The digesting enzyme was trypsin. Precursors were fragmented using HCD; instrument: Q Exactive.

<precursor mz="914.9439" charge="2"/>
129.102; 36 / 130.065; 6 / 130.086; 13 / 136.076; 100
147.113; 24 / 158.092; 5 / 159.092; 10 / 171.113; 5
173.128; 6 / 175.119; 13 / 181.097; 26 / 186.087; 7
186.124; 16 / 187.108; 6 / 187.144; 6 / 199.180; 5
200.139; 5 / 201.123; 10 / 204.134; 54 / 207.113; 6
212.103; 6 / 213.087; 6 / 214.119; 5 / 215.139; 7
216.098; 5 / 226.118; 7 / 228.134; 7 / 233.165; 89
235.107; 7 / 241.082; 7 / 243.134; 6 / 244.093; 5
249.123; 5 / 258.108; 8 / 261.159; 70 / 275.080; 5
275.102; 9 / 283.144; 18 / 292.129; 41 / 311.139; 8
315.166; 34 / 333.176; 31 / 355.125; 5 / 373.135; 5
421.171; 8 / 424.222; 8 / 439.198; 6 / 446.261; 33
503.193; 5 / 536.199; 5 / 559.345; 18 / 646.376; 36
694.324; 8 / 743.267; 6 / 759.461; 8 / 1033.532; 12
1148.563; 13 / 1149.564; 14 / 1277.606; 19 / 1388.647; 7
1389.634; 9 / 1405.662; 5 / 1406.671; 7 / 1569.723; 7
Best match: IFYQEDC(cam)NLSLLEGK
Assignment confidence: very strong, 99%
Molecular formula: C81H125N19O27S
Calculated monoisotopic mass: 1827.8713 Da
Precursor mass error: +1.1 ppm
Bond coverage: 12 of 14
Protein: Ketol-acid reductoisomerase (NADP(+)) (ilvC, A0A317G7K2)
Precursor neutral mass: 1827.873 Da
Peak identities:
- 129.102: y_1-H2O
- 130.086: y_1-NH3
- 136.076: Y immonium
- 147.113: y_1
- 173.128: int. LS-CO
- 186.124: y_2-H2O
- 187.108: y_2-NH3
- 200.139: int. NL-CO
- 201.123: int. LS
- 204.134: y_2
- 215.139: int. LE-CO
- 228.134: int. NL
- 233.165: a_2
- 243.134: int. LE
- 258.108: int. QE
- 261.159: b_2
- 275.080: int. C(cam)N
- 283.144: int. FY-CO
- 292.129: int. YQ
- 311.139: int. FY
- 315.166: y_3-H2O
- 333.176: y_3
- 355.125: int. QED-H2O
- 373.135: int. QED
- 421.171: int. YQE
- 424.222: b_3
- 439.198: int. FYQ
- 446.261: y_4
- 503.193: int. DC(cam)NL
- 536.199: int. YQED
- 559.345: y_5
- 646.376: y_6
- 694.324: y_12-H2O^2
- 759.461: y_7
- 1033.532: y_9
- 1148.563: y_10
- 1149.564: y_10 13C
- 1277.606: y_11
- 1388.647: y_12-NH3
- 1405.662: y_12
- 1406.671: y_12 13C